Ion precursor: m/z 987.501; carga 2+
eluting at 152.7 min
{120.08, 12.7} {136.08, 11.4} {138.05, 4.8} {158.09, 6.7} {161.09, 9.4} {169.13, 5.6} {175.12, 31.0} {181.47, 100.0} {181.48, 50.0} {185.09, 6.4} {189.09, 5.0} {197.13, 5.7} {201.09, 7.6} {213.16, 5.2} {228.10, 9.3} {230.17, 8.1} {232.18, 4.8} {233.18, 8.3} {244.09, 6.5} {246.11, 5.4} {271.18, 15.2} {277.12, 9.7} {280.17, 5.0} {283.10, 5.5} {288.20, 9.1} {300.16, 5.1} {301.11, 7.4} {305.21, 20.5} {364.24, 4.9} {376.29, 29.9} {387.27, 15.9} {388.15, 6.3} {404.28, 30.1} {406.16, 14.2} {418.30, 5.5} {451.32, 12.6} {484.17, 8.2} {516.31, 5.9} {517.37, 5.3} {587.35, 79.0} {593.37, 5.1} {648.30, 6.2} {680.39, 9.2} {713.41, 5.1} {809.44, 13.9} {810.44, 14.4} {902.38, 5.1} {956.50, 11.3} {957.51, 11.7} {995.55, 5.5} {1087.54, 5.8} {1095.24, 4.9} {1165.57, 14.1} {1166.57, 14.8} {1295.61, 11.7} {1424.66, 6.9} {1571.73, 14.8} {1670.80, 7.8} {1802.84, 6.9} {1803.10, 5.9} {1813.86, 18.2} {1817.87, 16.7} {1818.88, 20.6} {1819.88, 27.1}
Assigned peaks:
- y1 +R, 175.12
- y2 +L, 288.20
- y3 +V, 387.27
- y4 +E, 516.31
- y5 +A, 587.35
- y10, 1165.57
- b1 +[TMTpro]-V, 404.28
- b3 +FE, 680.39
- b4 +E, 809.44
- b5 +F, 956.50
- b6 +M, 1087.54
- y1-NH3, 158.09
- y2-NH3, 271.18
- a1, 376.29
- internal-GDA, 244.09
- internal-AEV, 300.16
- internal-QGD, 301.11
- internal-FEE-H2O, 388.15
- internal-FEE, 406.16
- Imm-F, 120.08
- whole tag, 305.21
- b4 isotope, 810.44
- b5 isotope, 957.51
- y10 isotope, 1166.57
ID: [TMTpro]-VFEEFMQGDAEVLR, 99%
Molecular formula: C82[13C]7H137N19[15N]2O27S
Theoretical neutral mass: 1972.9889 Da
Cleavages seen: 10 of 13
From protein: Inositol-trisphosphate 3-kinase A (Itpka, Q8R071)
Organism: Mus musculus
Neutral mass: 1972.987 Da
Order taken from the database: F2-E3, Q7-D9

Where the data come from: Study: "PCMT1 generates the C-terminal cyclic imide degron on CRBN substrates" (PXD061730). Species in the dataset: Homo sapiens and Mus musculus. Experimental condition: run type: fraction series; material: hippocampus; tmt channels: wild type and Crbn knockout mice (4 each); fraction: 4. Protease for the digest: trypsin. The measurements used Orbitrap Eclipse as the mass spectrometer and HCD for fragmentation.